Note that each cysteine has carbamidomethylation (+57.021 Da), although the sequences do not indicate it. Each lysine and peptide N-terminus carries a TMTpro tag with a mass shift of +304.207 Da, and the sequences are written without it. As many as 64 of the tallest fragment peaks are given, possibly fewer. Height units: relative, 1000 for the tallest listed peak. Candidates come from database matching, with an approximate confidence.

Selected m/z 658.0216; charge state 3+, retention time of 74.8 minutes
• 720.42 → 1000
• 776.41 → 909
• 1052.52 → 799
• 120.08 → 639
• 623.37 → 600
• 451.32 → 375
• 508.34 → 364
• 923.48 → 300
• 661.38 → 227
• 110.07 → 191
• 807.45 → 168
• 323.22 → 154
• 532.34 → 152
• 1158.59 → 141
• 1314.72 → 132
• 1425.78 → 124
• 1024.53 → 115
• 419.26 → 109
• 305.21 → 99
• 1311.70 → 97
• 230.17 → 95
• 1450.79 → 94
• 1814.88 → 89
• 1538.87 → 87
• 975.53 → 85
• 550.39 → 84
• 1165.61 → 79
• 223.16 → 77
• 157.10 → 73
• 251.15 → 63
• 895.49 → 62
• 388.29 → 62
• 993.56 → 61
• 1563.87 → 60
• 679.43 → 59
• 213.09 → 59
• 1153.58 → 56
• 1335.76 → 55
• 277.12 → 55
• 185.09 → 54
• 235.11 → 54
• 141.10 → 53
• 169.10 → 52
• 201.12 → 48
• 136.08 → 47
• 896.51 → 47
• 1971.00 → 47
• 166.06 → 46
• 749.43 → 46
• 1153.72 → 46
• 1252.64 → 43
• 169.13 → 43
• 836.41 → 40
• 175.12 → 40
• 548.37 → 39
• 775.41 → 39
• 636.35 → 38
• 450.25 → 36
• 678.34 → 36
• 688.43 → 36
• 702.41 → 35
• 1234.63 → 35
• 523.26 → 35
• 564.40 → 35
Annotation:
* 451.32 = y1
* 508.34 = y2
* 623.37 = y3
* 720.42 = y4
* 807.45 = y5
* 419.26 = b1
* 532.34 = b2
* 661.38 = b3
* 776.41 = b4
* 923.48 = b5
* 1052.52 = b6
* 1165.61 = b7
* 1252.64 = b8
* 702.41 = y4-H2O
* 1234.63 = b8-H2O
* 895.49 = a5
* 1024.53 = a6
* 157.10 = internal SP-CO
* 185.09 = internal SP
* 201.12 = internal IS
* 213.09 = internal PN(+0.98)
* 277.12 = internal FE
* 120.08 = imm(F)
* 305.21 = whole tag
Peptide matches:
  NLEDFEISPN(+0.98)GK, very strong
Monoisotopic mass: 1971.0446 Da | Share of listed intensity explained: 70% | Backbone bonds with an ion: 11 of 11 | Neutral mass: 1971.043 Da | Order not fixed by the main ion series: none

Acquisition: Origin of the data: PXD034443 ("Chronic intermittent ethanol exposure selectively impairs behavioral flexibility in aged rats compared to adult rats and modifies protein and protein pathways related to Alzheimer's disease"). The sample was prepared from Rattus norvegicus. Sample details: material: hippocampus; time: young adult (8 weeks old at start); tmt mix: ethanol gavage and water gavage rats; fraction: 18. The proteins were cleaved with trypsin. MS used: Q Exactive HF.